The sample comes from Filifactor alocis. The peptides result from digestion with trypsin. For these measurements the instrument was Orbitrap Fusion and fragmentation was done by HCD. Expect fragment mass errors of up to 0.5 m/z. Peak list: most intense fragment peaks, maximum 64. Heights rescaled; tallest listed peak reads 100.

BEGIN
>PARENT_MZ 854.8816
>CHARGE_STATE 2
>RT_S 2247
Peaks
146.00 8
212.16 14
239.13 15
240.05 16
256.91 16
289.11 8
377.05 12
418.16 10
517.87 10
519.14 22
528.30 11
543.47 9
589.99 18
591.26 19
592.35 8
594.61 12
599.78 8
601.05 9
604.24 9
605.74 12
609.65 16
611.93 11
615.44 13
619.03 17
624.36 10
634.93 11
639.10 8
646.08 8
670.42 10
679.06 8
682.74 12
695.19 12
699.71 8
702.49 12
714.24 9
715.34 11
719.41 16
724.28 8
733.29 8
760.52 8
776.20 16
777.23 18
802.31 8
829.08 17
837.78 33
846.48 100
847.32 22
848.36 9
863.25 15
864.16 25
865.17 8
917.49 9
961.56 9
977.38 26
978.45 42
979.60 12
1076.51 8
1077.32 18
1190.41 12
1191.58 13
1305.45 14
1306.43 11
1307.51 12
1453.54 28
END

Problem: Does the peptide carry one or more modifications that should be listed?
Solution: No, none to report.

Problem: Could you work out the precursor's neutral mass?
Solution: 1707.749 Da. Working: subtract the proton mass 1.00728 from the m/z, then multiply by 2.

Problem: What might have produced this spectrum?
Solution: QQFDNVNSGEATENR (very strong, 99%)

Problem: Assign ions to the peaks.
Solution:
977.38	y9
519.14	b4 or y4
589.99	y5
240.05	b2-NH3
256.91	b2
776.20	y7
719.41	y6
863.25	y8
239.13	b2-H2O
1305.45	y12
1190.41	y11 or b11
1306.43	y12 M+1
715.34	b6-NH3
418.16	y3
714.24	b6-H2O
1076.51	y10
289.11	y2

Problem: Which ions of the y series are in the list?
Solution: y2, y3, y5, y6, y7, y8, y9, y10 and y12.

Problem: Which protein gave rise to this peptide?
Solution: Peptidase, U32 family (HMPREF0389_00122, D6GRB7), residues 518 to 532.

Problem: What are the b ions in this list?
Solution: b2.